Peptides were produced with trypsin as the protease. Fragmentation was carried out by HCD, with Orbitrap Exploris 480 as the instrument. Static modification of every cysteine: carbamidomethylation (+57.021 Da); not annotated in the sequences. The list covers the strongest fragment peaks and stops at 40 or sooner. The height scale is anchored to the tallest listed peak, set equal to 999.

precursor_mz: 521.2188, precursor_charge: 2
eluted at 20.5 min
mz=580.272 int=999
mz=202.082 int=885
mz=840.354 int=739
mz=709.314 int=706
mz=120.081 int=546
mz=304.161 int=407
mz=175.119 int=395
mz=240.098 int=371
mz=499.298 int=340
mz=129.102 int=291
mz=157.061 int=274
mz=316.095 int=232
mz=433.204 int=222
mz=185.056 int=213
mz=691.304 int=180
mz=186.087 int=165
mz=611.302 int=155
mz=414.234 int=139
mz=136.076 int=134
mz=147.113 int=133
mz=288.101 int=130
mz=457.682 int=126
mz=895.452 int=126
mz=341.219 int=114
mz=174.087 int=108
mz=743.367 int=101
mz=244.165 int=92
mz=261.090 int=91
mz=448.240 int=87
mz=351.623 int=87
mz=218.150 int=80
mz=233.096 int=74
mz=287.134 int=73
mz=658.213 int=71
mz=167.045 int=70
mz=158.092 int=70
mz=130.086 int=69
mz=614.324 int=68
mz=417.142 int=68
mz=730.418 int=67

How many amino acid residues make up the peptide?
Its length is 8 residues.

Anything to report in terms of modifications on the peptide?
No, none to report.

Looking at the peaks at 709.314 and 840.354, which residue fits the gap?
Gap 131.040: methionine (M), residue mass 131.040.

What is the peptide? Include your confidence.
* SNMEFEER, 99%

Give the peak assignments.
120.081 Imm-F
158.092 y1-NH3
174.087 a2
175.119 y1
185.056 b2-NH3
202.082 b2
233.096 internal ME-CO
261.090 internal ME
287.134 y2-NH3
304.161 y2
316.095 b3-NH3
433.204 y3
580.272 y4
691.304 y5-H2O
709.314 y5
840.354 y6

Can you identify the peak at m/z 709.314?
m/z 709.314: y5, the last 5 residues (EFEER), charge 1+.

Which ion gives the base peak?
Ion: y4. m/z: 580.272. Corresponds to the last 4 residues (FEER), charge 1+.